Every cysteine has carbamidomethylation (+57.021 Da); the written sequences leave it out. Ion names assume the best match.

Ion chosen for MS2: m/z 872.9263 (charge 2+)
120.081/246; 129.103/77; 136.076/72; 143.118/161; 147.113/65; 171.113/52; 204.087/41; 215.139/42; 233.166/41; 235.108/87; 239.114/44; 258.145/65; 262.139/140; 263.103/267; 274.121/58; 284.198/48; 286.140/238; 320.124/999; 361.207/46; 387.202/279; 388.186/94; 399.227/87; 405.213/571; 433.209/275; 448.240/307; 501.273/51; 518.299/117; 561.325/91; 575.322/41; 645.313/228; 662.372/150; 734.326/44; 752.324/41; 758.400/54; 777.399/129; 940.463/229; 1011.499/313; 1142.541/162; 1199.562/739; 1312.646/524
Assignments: b3 at 320.124 | y11 at 1199.562 | a4 at 405.213 | y12 at 1312.646 | y9 at 1011.499 | y4 at 448.240 | b4 at 433.209 | b2 at 263.103 | immonium F at 120.081 | internal DGI at 286.140 | y8 at 940.463 | y10 at 1142.541 | internal GI-CO at 143.118 | y6 at 662.372 | y2 at 262.139 | y7 at 777.399 | y5 at 561.325 | internal DGIL at 399.227 | a2 at 235.108 | y1-H2O at 129.103 | immonium Y at 136.076 | y1 at 147.113 | internal GI at 171.113 | internal GIL at 284.198 | y3 at 361.207 | internal TI at 215.139
Hits:
* FDGILGMAYDTISVDK: 99%
Modifications: none
Error: -0.5 ppm
Matched intensity: 84%
Bond coverage: 14 of 15
Protein's organism: Psylliodes chrysocephalus
Observed mass: 1743.838 Da
Order not shown by the fragments: F1-D2

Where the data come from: This one is from Psylliodes chrysocephalus. Sample conditions: material: whole body, adult females (pool of 4). Peptides were generated by digestion with trypsin. Mass spectrometer Q Exactive, fragmentation HCD.